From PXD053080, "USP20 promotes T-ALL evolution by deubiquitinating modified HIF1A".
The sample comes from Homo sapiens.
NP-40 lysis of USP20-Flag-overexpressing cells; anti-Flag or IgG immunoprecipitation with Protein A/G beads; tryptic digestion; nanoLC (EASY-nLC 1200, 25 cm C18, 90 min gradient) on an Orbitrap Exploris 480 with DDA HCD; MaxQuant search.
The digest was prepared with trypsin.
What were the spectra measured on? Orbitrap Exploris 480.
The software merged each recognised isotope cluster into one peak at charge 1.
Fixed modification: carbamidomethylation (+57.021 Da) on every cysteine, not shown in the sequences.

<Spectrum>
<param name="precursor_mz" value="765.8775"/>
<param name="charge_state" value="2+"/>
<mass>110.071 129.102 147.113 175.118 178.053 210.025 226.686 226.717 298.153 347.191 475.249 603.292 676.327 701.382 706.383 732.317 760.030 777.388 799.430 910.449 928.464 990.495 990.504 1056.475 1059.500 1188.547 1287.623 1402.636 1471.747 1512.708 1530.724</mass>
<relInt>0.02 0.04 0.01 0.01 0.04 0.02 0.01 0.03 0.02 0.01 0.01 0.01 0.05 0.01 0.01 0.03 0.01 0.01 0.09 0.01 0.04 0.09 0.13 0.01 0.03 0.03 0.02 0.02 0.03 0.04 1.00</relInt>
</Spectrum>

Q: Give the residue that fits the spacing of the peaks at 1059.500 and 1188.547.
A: The distance between the peaks is 129.047, which fits the residue mass of glutamate (E), 129.043.

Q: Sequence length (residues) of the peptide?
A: It contains 13 residues.

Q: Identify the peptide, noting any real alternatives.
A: KDVEMEPVQQAEK (0.99)

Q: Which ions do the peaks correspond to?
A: 147.113 y1, 347.191 y3, 475.249 y4, 799.430 y7, 928.464 y8, 1059.500 y9, 1188.547 y10, 1287.623 y11, 1402.636 y12, 603.292 b5, 732.317 b6, 129.102 y1-H2O, 910.449 b8-H2O

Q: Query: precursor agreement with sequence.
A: Theoretical m/z = 765.8771, thus error = +0.6 ppm.

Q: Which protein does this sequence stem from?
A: Rho-associated protein kinase 1 (ROCK1, Q13464), residues 1208 to 1220.

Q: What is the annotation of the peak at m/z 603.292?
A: The annotation at m/z 603.292 is b5, which stands for the first 5 residues (KDVEM), charge 1+.